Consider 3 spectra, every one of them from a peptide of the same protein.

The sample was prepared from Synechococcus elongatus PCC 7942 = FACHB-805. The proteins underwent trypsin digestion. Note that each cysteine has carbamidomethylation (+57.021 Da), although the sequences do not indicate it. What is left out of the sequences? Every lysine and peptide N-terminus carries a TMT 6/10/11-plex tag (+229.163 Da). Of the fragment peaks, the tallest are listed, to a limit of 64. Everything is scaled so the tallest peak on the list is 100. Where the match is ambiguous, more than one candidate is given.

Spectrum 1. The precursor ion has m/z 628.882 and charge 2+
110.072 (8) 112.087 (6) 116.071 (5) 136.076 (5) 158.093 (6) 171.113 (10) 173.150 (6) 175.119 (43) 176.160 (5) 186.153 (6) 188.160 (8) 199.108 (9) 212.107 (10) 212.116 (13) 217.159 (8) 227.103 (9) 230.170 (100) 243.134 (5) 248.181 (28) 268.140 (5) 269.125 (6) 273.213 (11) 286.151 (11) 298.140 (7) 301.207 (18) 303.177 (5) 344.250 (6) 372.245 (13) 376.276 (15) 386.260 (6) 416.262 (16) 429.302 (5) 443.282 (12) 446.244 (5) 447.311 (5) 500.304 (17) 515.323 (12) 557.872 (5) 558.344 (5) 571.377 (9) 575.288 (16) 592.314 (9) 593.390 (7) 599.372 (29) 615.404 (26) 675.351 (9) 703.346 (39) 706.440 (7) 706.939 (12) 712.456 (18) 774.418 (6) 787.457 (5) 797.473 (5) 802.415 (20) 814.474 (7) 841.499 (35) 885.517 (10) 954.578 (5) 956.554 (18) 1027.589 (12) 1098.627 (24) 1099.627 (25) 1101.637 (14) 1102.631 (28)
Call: AAAGVLEIQR
P(correct): 99%
Also possible: n/a
Peaks accounted for:
| m/z | ion |
|---|---|
| 175.119 | y1 |
| 303.177 | y2 |
| 416.262 | y3 |
| 814.474 | y7 |
| 885.517 | y8 |
| 956.554 | y9 |
| 301.207 | b1 |
| 372.245 | b2 |
| 443.282 | b3 |
| 500.304 | b4 |
| 599.372 | b5 |
| 712.456 | b6 |
| 841.499 | b7 |
| 954.578 | b8 |
| 158.093 | y1-NH3 |
| 286.151 | y2-NH3 |
| 273.213 | a1 |
| 344.250 | a2 |
| 571.377 | a5 |
| 112.087 | Imm-R-NH3 |
| 230.170 | intact tag |
Likely co-fragmented peptide: SEEQVVPTPEAAAKPAAK, 4+, precursor 628.37. Ions: y1 376.276, b2 446.244, y2 447.311, b3 575.288, y4 615.404, b4 703.346, b5 802.415

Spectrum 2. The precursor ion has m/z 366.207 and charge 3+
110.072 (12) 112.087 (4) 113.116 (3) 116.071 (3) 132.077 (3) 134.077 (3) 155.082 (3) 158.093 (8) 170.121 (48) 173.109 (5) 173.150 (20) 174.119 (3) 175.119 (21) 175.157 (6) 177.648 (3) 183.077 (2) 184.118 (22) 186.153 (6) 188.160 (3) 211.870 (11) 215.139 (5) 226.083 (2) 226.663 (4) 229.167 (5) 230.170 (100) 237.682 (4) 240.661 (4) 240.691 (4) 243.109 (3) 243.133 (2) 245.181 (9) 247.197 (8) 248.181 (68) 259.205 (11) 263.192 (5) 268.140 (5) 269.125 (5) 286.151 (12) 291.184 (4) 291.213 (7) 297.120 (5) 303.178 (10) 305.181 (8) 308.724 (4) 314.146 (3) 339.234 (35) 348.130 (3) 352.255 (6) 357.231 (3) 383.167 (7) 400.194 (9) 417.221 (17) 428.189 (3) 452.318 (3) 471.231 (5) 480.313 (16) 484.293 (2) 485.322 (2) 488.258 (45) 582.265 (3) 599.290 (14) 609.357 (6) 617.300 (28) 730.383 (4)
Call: HLEANQR
P(correct): 99%
Also possible: n/a
Peaks accounted for:
| m/z | ion |
|---|---|
| 175.119 | y1 |
| 303.178 | y2 |
| 417.221 | y3 |
| 488.258 | y4 |
| 617.300 | y5 |
| 730.383 | y6 |
| 184.118 | b1 2+ |
| 480.313 | b2 |
| 240.661 | b2 2+ |
| 609.357 | b3 |
| 305.181 | b3 2+ |
| 158.093 | y1-NH3 |
| 286.151 | y2-NH3 |
| 400.194 | y3-NH3 |
| 471.231 | y4-NH3 |
| 599.290 | y5-H2O |
| 339.234 | a1 |
| 452.318 | a2 |
| 314.146 | ANQ internal |
| 110.072 | Imm-H |
| 112.087 | Imm-R-NH3 |
| 230.170 | intact tag |

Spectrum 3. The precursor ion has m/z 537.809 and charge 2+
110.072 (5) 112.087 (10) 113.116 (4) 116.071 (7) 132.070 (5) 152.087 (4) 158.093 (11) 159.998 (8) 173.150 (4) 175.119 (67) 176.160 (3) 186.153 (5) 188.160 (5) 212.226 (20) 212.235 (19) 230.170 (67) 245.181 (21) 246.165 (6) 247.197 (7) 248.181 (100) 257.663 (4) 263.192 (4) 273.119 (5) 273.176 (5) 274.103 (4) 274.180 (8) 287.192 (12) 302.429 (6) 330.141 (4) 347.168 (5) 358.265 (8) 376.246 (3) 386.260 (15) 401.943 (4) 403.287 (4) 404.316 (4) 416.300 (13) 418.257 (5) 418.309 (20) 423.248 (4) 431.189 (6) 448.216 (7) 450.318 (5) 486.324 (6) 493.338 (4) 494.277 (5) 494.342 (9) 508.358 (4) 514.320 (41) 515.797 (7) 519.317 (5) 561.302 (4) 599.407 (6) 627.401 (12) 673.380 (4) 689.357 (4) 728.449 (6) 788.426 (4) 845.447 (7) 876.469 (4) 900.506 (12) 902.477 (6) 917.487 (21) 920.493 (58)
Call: GVQLTGDR
P(correct): 99%
Also possible: n/a
Peaks accounted for:
| m/z | ion |
|---|---|
| 175.119 | y1 |
| 347.168 | y3 |
| 448.216 | y4 |
| 561.302 | y5 |
| 689.357 | y6 |
| 788.426 | y7 |
| 287.192 | b1 |
| 386.260 | b2 |
| 514.320 | b3 |
| 627.401 | b4 |
| 728.449 | b5 |
| 900.506 | b7 |
| 158.093 | y1-NH3 |
| 273.119 | y2-NH3 |
| 330.141 | y3-NH3 |
| 431.189 | y4-NH3 |
| 358.265 | a2 |
| 486.324 | a3 |
| 599.407 | a4 |
| 274.103 | TGD internal |
| 112.087 | Imm-R-NH3 |
| 230.170 | intact tag |

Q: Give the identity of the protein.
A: Glucose-6-phosphate isomerase (pgi, Q31LL0).

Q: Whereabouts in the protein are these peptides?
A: AAAGVLEIQR (457-466), HLEANQR (502-508), GVQLTGDR (509-516).

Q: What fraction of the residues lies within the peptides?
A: Residue count: 25 covered of 528 total (5%).